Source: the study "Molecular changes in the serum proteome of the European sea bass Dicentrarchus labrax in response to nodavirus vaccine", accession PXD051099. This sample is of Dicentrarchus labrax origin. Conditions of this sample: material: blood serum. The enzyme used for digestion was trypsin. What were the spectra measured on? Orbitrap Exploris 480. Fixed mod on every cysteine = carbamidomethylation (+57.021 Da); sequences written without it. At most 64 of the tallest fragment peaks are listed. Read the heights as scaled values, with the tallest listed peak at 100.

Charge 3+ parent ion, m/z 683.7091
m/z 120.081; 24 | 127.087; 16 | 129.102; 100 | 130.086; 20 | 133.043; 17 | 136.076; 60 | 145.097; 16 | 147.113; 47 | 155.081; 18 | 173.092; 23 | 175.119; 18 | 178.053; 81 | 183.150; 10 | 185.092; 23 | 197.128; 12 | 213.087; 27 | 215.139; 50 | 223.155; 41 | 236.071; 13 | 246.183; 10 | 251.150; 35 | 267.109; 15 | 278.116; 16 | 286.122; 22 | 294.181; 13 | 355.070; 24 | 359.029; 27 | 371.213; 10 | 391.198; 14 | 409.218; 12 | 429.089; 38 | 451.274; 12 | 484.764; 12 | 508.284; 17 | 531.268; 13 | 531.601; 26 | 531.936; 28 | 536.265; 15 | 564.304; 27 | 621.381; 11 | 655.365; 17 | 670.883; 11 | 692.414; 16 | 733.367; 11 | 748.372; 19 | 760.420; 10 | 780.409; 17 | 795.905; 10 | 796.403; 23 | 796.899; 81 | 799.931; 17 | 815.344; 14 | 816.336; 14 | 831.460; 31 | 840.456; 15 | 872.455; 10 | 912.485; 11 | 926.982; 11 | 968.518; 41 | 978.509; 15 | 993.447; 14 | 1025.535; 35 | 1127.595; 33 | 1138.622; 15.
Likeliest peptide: HISLPYSIIGQGHVESAIK - strong
PTMs: none
Chemical formula: C93H149N25O27
Calculated monoisotopic mass: 2048.1055 Da
Error: -0.0 ppm
Bonds covered: 7 of 18
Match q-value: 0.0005
Observed mass: 2048.105 Da
Peak identities:
147.113	y1
840.456	y8
968.518	y9
484.764	y9²⁺
1025.535	y10
1138.622	y11
799.931	y15²⁺
251.150	b2
129.102	y1-H2O
130.086	y1-NH3
780.409	b7-H2O
223.155	a2
136.076	imm. Y